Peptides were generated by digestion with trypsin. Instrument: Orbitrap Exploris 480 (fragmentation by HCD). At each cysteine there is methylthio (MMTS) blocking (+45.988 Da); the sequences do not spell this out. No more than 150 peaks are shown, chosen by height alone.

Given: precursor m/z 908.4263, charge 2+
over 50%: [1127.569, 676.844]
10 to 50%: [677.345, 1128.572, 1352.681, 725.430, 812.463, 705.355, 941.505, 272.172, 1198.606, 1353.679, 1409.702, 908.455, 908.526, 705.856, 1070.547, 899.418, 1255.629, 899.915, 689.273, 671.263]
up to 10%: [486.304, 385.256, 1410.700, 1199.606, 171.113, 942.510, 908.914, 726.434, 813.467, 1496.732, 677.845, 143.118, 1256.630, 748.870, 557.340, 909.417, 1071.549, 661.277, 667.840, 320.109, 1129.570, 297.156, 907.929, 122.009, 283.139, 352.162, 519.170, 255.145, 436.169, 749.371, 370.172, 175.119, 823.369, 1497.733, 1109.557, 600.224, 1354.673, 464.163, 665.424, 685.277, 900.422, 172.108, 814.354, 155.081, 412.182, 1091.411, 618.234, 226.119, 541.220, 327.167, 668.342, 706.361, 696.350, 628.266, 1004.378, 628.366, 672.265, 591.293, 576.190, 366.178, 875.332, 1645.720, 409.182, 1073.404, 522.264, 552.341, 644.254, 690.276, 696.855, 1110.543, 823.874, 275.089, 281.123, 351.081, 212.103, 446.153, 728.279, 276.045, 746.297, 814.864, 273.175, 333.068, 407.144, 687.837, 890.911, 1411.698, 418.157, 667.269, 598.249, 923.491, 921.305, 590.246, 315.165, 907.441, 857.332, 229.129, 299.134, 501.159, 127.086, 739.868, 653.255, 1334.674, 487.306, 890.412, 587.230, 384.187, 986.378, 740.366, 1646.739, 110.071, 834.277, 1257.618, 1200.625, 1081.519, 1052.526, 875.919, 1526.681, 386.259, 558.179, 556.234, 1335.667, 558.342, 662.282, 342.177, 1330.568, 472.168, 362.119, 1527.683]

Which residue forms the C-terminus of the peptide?
Arginine, written R.

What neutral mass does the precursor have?
Using (m/z − 1.00728) × 2, the mass is 1814.838 Da.

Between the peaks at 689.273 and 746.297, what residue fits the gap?
The observed gap, 57.024, agrees with the residue mass of glycine (G), 57.021.

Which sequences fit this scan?
GLCSGPGAGEESPAATLPR (99%)

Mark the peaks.
y1 = 175.12; y2 = 272.17; y3 = 385.26; y4 = 486.30; y5 = 557.34; y7 = 725.43; y8 = 812.46; y9 = 941.51; y10 = 1070.55; y11 = 1127.57; y12 = 1198.61; y13 = 1255.63; y14 = 1352.68; y14^2 = 676.84; y15 = 1409.70; y15^2 = 705.36; y16 = 1496.73; y16^2 = 748.87; y17 = 1645.72; y17^2 = 823.37; b2 = 171.11; b3 = 320.11; b4 = 407.14; b5 = 464.16; b7 = 618.23; b8 = 689.27; b9 = 746.30; b10 = 875.33; b11 = 1004.38; b12 = 1091.41; y2-NH3 = 255.15; y9-H2O = 923.49; y11-H2O = 1109.56; y11-NH3 = 1110.54; y12-NH3^2 = 591.29; y14-H2O = 1334.67; y14-H2O^2 = 667.84; y15-H2O^2 = 696.35; y16-H2O^2 = 739.87; b5-H2O = 446.15; b7-H2O = 600.22; b8-H2O = 671.26; b9-H2O = 728.28; b10-H2O = 857.33; b11-H2O = 986.38; b12-H2O = 1073.40; a2 = 143.12; a5 = 436.17; a7 = 590.25; a8 = 661.28; prec-H2O^2 = 899.42; int GP-CO = 127.09; int GP = 155.08; int GPG = 212.10; int PGA = 226.12; int GPGA = 283.14; int SGPG = 299.13; int SPAA = 327.17; int PGAGE = 412.18; y2 13C = 273.18; y3 13C = 386.26; y4 13C = 487.31; y5 13C = 558.34; a8 13C = 662.28; y14-H2O^2 13C = 668.34; b8-H2O 13C = 672.27; y14^2 13C = 677.35; y14^2 13C2 = 677.85; b8 13C = 690.28; y15-H2O^2 13C = 696.86; y15^2 13C = 705.86; y15^2 13C2 = 706.36; y7 13C = 726.43; y16-H2O^2 13C = 740.37; y16^2 13C = 749.37; y8 13C = 813.47; y17^2 13C = 823.87; prec-H2O^2 13C = 899.92; prec-H2O^2 13C2 = 900.42; y9 13C = 942.51; y10 13C = 1071.55; y11 13C = 1128.57; y11 13C2 = 1129.57; y12 13C = 1199.61; y13 13C = 1256.63; y14-H2O 13C = 1335.67; y14 13C = 1353.68; y14 13C2 = 1354.67; y15 13C = 1410.70; y15 13C2 = 1411.70; y16 13C = 1497.73

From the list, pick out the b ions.
b2, b3, b4, b5, b7, b8, b9, b10, b11 and b12.

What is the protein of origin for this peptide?
Membrane-associated progesterone receptor component 2 (Pgrmc2, Q5XIU9), residues 73 to 91.